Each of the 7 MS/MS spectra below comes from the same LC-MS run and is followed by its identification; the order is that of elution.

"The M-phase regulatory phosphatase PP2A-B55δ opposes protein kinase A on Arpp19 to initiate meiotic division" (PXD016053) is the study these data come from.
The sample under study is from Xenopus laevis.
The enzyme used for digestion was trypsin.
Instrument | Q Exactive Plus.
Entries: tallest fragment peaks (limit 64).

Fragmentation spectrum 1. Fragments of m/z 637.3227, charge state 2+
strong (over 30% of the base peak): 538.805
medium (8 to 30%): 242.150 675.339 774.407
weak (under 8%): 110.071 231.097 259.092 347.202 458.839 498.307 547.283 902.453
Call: EELQVQAETAR
Chance of being right: 99%
What each peak is:
m/z 774.407: y7+
m/z 675.339: y6+
m/z 547.283: y5+
m/z 347.202: y3+
m/z 259.092: b2+
m/z 231.097: a2+

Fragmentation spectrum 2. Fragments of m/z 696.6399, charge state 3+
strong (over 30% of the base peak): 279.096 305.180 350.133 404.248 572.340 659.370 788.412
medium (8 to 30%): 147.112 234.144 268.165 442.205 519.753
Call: YDAFGGSTDEEQESPAVASK
Chance of being right: 90%
What each peak is:
m/z 279.096: b2+
m/z 659.370: y7+
m/z 572.340: y6+
m/z 788.412: y8+
m/z 350.133: b3+
m/z 305.180: y3+
m/z 404.248: y4+
m/z 147.112: y1+
m/z 234.144: y2+
m/z 268.165: internal PAV

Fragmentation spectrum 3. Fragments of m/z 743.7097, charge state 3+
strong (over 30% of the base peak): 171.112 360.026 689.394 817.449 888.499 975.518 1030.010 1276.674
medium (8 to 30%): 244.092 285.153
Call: GINETSVDHTSLSAQNSLSLR
Chance of being right: 90%
What each peak is:
m/z 975.518: y9+
m/z 689.394: y6+
m/z 1030.010: y19++
m/z 817.449: y7+
m/z 1276.674: y12+
m/z 171.112: b2+
m/z 888.499: y8+
m/z 244.092: internal NE
m/z 285.153: b3+

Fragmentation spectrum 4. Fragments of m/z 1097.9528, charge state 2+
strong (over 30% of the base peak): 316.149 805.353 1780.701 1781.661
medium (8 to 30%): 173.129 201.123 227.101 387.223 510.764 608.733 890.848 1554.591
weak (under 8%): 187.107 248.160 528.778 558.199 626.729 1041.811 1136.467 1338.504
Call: SLDVPESESDDSEPDESETK
Chance of being right: 90%
What each peak is:
m/z 316.149: b3+
m/z 805.353: y7+
m/z 1780.701: y16+
m/z 201.123: b2+
m/z 890.848: y16++
m/z 1554.591: y14+
m/z 173.129: a2+
m/z 227.101: internal PE
m/z 1338.504: y12+
m/z 1136.467: y10+
m/z 558.199: internal PDESE
m/z 248.160: y2+

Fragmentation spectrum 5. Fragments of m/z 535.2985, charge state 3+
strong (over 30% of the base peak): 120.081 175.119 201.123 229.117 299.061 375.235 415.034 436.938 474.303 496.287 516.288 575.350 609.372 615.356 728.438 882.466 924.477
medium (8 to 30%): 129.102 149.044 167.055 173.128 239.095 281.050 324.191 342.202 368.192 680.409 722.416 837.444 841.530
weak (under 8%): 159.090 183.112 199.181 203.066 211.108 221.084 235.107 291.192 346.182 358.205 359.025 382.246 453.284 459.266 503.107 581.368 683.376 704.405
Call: KPGVNIASDFTVSLR
Chance of being right: 99%
What each peak is:
m/z 120.081: imm(F)
m/z 575.350: y5+
m/z 474.303: y4+
m/z 375.235: y3+
m/z 201.123: internal TV
m/z 609.372: b6+
m/z 496.287: b5+
m/z 882.466: b9+
m/z 924.477: y8+
m/z 175.119: y1+
m/z 722.416: y6+
m/z 173.128: internal TV-CO
m/z 837.444: y7+
m/z 368.192: internal PGVN
m/z 680.409: b7+
m/z 382.246: b4+
m/z 183.112: b4-NH3++
m/z 203.066: internal SD
m/z 704.405: y6-H2O+
m/z 358.205: y3-NH3+
Likely interfering peptide: EVLLVGLGNR [z=2] - b2+ 229.117, b3+ 342.202, y3+ 346.182, y4+ 459.266, y5+ 516.288, y6+ 615.356, y7+ 728.438, y8+ 841.530

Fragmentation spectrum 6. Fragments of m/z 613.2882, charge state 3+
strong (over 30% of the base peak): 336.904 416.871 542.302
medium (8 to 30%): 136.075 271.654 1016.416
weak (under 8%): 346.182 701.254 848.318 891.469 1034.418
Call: DDDAFHFVSYVPVNGR
Chance of being right: 90%
What each peak is:
m/z 542.302: y5+
m/z 136.075: imm(Y)
m/z 271.654: y5++
m/z 1016.416: b9-H2O+
m/z 1034.418: b9+
m/z 346.182: y3+
m/z 891.469: y8+
m/z 701.254: b6+
m/z 848.318: b7+

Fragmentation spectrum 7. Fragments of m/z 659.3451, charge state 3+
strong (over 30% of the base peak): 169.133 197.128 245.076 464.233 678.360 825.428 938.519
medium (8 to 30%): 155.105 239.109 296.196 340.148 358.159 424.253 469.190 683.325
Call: EDLEPVVQQLFTLSTEK
Chance of being right: 90%
What each peak is:
m/z 825.428: y7+
m/z 197.128: internal PV
m/z 678.360: y6+
m/z 169.133: internal PV-CO
m/z 938.519: y8+
m/z 245.076: b2+
m/z 464.233: y4+
m/z 340.148: b3-H2O+
m/z 358.159: b3+
m/z 424.253: internal PVVQ
m/z 469.190: b4-H2O+
m/z 683.325: b6+
m/z 296.196: internal PVV